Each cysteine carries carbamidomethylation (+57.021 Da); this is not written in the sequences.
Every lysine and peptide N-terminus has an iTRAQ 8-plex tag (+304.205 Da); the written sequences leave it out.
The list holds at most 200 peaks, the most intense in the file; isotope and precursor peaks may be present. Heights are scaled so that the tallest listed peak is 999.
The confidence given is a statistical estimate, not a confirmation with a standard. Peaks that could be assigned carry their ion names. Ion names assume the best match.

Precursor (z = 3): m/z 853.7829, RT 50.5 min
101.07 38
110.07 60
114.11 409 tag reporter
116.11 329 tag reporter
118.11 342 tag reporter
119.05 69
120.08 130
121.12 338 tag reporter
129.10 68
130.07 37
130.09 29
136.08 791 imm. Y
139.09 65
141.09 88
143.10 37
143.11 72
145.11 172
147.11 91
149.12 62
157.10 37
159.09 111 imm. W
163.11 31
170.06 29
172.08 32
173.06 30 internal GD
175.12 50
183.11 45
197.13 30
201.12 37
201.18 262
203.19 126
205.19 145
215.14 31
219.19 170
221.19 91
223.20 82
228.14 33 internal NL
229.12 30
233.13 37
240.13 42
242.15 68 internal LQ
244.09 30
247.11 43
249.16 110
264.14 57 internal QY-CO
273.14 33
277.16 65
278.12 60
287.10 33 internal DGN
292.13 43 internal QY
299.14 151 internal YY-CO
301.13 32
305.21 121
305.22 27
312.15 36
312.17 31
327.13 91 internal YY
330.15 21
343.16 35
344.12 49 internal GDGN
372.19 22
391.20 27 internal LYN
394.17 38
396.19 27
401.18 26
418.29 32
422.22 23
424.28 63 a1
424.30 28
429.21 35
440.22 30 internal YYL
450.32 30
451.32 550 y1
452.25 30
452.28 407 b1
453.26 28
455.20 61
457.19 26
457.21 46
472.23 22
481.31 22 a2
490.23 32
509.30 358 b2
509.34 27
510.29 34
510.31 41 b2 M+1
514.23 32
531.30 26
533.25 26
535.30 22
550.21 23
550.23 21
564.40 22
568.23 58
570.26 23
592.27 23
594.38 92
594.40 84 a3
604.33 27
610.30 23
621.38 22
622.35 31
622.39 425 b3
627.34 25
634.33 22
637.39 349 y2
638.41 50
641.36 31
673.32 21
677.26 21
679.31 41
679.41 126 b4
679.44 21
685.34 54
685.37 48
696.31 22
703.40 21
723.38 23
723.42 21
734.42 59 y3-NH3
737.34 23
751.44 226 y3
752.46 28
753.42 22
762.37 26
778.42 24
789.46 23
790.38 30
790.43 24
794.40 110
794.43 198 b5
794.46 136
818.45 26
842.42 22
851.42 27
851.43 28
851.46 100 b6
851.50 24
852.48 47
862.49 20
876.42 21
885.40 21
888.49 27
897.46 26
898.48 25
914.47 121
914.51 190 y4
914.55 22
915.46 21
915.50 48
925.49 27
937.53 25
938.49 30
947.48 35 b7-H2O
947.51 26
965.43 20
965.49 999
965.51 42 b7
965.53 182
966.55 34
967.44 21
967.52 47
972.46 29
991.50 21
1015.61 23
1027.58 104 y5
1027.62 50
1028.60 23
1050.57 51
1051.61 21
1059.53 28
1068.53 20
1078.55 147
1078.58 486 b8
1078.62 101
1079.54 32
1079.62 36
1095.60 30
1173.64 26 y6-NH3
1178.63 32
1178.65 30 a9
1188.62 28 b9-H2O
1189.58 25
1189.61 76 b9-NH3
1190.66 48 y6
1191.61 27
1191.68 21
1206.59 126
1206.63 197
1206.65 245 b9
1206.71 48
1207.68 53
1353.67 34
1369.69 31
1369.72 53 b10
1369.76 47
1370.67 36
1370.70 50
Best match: FGIGDGNLQYYLYNWK (prob. 99%)
PTMs: only the fixed ones | Explained intensity: 47% | Backbone bonds with an ion: 15 of 15 | Protein match: Glycylpeptide N-tetradecanoyltransferase (NMT1, A0ABI7WYW0) | Protein's organism: Felis catus

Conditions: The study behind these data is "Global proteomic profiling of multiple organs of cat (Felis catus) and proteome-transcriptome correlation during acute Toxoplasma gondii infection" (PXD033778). The sample derives from Felis catus. Sample conditions: time: 7 days post-infection. enzyme=trypsin. Instrument used: TripleTOF 5600.